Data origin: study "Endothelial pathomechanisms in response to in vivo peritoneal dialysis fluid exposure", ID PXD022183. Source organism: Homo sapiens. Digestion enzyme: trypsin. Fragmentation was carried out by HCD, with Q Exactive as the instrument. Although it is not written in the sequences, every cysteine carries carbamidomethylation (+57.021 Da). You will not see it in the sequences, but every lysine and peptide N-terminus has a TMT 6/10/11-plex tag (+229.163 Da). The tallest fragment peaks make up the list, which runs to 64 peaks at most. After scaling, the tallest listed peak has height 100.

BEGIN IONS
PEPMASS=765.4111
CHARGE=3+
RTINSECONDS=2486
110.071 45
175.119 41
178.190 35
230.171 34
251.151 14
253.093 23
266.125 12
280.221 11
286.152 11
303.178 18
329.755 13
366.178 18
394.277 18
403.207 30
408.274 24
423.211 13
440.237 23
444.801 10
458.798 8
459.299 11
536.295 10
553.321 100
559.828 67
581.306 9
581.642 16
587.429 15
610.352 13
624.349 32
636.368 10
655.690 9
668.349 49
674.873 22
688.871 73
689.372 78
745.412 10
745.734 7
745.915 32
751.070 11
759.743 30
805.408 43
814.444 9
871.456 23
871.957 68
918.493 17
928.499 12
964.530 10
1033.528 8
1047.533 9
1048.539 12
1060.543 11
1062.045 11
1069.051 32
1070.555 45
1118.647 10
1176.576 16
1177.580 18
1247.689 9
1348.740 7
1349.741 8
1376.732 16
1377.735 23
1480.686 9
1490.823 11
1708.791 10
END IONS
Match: KVETSDEEIHDLHQR (0.99)
Elemental formula: C92[13C]8H162N26[15N]2O33
Monoisotopic mass: 2293.2068 Da
Mass error: +2.0 ppm
Intensity explained: 67%
Bond coverage: 12 of 14
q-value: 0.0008
From protein: Epoxide hydrolase 1 (EPHX1, P07099)
Protein positions: 52-66
Precursor neutral mass: 2293.211 Da
Termini: one end was not made by the enzyme
Order taken from the database: V2-E3, S5-D6
Peak assignments:
110.071 imm. H
175.119 y1
230.171 tag ion
251.151 internal-IH
253.093 internal-HD
266.125 internal-HQ
286.152 y2-NH3
303.178 y2
366.178 internal-IHD
403.207 y6 2+
408.274 b3 2+
423.211 y3-NH3
440.237 y3
458.798 b4 2+
536.295 y4-NH3
553.321 y4
559.828 b6 2+
587.429 b1
624.349 b7 2+
668.349 y5
688.871 b8 2+
689.372 b8 2+ isotope
745.412 b9 2+
759.743 precursor-NH3 3+
805.408 y6
871.456 b11 2+
918.493 y7
1047.533 y8
1118.647 b6
1176.576 y9
1177.580 y9 isotope
1247.689 b7
1348.740 a8
1349.741 a8 isotope
1376.732 b8
1377.735 b8 isotope